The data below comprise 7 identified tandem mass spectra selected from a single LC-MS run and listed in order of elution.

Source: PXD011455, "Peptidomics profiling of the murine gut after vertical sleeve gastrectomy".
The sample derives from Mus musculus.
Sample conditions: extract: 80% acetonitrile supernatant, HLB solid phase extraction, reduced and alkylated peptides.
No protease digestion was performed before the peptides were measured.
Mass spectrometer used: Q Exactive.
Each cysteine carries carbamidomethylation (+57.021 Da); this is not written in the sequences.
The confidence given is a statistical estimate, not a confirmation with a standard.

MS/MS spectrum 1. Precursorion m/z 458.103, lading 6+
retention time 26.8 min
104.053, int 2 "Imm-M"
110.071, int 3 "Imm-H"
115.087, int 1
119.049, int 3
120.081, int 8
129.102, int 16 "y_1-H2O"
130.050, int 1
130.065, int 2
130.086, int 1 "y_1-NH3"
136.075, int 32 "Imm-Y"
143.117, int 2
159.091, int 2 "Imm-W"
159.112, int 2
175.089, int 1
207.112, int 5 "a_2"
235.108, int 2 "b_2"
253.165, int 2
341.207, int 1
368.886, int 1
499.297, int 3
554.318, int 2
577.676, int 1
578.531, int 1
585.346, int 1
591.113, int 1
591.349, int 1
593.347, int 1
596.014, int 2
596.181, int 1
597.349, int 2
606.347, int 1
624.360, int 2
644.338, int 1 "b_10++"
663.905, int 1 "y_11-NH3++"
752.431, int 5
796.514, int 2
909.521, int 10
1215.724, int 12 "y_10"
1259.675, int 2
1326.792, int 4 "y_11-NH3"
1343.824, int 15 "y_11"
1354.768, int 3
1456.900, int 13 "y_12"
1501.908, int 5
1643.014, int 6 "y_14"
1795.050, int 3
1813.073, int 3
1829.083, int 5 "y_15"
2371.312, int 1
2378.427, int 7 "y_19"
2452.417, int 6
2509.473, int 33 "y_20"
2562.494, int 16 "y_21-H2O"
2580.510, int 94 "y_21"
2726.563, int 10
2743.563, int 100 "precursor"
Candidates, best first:
1. YAMKRHKWSVLKSRKLAYRPPK (prob. 90%)
Modifications: none; Calculated mass: 2742.5744 Da; Backbone bonds with an ion: 8 of 21; Protein's organism: Mus musculus

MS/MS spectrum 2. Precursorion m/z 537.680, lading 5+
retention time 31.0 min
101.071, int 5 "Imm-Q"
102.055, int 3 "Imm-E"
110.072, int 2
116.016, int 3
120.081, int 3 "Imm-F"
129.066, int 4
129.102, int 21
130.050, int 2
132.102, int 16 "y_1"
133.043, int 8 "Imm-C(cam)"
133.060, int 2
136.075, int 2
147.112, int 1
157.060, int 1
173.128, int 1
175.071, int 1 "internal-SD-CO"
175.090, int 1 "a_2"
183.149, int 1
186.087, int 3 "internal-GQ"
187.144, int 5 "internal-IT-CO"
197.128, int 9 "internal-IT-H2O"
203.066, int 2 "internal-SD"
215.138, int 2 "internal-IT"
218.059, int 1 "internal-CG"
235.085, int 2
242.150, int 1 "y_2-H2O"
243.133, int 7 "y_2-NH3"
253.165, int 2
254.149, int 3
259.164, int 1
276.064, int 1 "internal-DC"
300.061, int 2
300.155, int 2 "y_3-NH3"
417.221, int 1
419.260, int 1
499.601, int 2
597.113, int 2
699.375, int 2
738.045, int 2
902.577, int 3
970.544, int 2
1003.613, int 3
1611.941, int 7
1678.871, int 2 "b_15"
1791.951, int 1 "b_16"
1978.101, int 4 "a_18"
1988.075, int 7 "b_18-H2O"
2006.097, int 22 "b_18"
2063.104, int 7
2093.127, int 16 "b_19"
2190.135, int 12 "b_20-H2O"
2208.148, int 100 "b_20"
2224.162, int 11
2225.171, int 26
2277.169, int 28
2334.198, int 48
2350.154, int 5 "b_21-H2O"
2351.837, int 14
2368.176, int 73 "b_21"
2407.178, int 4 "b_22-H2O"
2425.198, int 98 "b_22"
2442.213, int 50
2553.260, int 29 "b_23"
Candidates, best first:
1. AMERFGSRNGKTSKKITISDCGQL (prob. 90%)
Modifications: only the fixed ones; Calculated mass: 2683.3534 Da; Backbone bonds with an ion: 8 of 23; Protein's organism: Mus musculus

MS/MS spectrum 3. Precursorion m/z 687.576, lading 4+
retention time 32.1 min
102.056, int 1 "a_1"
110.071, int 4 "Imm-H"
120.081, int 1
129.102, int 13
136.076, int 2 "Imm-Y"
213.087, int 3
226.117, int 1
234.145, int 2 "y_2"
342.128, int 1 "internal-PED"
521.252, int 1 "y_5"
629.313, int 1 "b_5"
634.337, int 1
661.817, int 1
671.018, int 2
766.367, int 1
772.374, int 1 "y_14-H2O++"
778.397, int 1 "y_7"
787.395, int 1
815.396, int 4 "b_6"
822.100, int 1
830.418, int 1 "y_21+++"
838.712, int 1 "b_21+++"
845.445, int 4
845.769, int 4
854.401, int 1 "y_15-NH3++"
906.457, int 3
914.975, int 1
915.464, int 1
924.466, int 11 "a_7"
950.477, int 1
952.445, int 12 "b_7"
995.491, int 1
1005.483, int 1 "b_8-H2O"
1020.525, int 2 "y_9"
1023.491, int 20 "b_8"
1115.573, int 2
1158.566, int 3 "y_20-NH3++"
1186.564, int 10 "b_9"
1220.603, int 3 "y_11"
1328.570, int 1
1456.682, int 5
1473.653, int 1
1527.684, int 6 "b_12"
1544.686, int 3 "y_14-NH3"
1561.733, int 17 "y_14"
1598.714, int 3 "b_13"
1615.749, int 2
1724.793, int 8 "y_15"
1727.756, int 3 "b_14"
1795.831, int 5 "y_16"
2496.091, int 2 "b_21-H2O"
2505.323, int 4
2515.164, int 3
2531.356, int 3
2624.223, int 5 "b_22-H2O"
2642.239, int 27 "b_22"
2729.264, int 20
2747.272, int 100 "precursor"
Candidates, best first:
1. EERLTWHAYPEDAENKEKESAKS (prob. 99%)
Modifications: none; Calculated mass: 2746.2835 Da; Backbone bonds with an ion: 13 of 22; Protein's organism: Mus musculus

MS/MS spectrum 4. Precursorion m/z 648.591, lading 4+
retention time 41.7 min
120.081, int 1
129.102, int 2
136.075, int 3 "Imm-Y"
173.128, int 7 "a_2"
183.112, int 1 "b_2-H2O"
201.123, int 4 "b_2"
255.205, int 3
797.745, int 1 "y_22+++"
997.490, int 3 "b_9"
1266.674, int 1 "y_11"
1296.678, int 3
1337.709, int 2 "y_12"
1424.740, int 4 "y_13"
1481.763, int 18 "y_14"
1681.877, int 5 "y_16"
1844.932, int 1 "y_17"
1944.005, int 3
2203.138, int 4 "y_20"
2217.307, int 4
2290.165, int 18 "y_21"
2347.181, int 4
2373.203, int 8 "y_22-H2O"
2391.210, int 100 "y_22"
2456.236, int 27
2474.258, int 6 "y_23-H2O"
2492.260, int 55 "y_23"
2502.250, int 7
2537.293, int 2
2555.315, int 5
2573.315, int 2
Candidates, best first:
1. VTTSTRTYSLGSALRPSTSRSLYS (prob. 90%)
Modifications: none; Calculated mass: 2590.3351 Da; Backbone bonds with an ion: 11 of 23; Protein's organism: Mus musculus

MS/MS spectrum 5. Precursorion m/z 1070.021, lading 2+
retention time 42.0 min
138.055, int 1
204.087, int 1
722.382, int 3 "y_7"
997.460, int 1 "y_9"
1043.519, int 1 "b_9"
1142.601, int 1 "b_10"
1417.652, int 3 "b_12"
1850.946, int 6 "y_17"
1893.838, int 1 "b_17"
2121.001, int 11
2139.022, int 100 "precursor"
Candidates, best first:
1. (ac)-MDSQGRKVVVCDNGTGFVK (prob. 90%)
Modifications: acetylation on the N-terminus; Calculated mass: 2138.0249 Da; Backbone bonds with an ion: 5 of 18

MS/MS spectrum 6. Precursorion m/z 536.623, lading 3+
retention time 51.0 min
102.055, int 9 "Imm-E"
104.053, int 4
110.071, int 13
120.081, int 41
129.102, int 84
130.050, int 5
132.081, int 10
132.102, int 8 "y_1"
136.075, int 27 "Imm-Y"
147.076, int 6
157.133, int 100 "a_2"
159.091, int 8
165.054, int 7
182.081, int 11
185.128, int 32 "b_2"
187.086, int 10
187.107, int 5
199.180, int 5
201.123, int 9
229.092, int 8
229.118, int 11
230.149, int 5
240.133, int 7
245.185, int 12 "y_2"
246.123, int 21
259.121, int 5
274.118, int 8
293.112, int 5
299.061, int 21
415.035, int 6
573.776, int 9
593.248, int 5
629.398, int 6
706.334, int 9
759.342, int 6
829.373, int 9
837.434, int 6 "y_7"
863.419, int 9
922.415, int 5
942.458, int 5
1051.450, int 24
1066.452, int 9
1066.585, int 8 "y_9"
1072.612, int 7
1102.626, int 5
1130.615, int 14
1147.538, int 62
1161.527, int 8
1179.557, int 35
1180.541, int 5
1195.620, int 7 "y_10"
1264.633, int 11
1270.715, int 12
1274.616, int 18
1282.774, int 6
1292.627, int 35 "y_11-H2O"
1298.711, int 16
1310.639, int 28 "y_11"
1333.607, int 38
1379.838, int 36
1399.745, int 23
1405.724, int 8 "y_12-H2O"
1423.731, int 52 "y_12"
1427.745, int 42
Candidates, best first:
1. AILDETKGDYEKIL (prob. 99%)
Modifications: none; Calculated mass: 1606.8454 Da; Backbone bonds with an ion: 7 of 13; Protein's organism: Mus musculus

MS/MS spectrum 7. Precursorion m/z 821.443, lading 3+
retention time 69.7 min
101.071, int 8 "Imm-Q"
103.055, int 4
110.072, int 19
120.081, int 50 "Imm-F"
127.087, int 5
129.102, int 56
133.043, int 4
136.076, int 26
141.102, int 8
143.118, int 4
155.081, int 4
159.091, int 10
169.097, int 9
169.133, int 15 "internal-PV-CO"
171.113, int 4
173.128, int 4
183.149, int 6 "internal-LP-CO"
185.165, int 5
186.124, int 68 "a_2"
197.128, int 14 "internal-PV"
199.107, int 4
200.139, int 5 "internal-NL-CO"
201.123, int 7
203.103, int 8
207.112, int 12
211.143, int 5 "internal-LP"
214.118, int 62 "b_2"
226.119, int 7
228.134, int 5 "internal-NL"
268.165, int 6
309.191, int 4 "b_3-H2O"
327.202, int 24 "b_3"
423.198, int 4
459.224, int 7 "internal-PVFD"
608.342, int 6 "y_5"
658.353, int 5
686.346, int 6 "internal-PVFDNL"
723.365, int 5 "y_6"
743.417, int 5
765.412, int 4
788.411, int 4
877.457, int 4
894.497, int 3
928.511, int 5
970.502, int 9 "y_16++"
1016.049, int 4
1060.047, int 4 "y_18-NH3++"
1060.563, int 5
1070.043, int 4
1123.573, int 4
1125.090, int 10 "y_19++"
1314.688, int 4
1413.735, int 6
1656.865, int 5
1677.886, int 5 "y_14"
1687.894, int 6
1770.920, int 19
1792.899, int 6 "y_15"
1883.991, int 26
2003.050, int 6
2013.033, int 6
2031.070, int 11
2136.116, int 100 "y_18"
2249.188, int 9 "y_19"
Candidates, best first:
1. NVLPVFDNLMQQKLVDKNIFS (prob. 90%)
Modifications: none; Calculated mass: 2461.3039 Da; Backbone bonds with an ion: 7 of 20